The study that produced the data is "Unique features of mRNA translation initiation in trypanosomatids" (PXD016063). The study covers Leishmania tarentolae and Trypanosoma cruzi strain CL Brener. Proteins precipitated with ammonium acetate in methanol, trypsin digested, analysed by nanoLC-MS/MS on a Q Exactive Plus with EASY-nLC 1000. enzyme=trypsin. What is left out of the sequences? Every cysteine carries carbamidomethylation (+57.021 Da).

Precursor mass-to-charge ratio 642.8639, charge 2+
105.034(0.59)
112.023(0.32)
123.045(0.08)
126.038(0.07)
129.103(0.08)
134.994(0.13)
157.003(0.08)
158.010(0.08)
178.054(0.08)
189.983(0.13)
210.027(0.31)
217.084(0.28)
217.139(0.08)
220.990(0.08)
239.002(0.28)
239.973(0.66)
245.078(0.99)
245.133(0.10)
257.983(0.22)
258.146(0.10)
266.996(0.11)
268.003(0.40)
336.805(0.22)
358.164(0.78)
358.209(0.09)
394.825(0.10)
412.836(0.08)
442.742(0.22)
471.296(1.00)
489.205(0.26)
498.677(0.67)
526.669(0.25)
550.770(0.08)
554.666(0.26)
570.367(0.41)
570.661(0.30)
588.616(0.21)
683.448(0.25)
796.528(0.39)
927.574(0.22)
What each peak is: [(471.30, "y4"), (570.37, "y5 +V"), (683.45, "y6 +I"), (796.53, "y7 +L"), (927.57, "y8 +M"), (245.08, "b2 +DE"), (358.16, "b3 +L"), (489.21, "b4 +M"), (129.10, "y1-H2O"), (258.15, "y2-NH3"), (217.08, "a2"), (217.14, "internal LM-CO"), (245.13, "internal LM")]
Match: DELMLIVPVQK
Certainty: 0.99
Could also be: nothing close
PTMs: none
Elemental formula: C58H101N13O17S
Monoisotopic mass: 1283.7159 Da
Error: -2.1 ppm
Intensity explained: 45%
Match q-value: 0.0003
Protein: Small ribosomal subunit protein uS5 (Tc00.1047053503833.40, Q4DIZ9)
Location: 85-95
Measured neutral mass: 1283.713 Da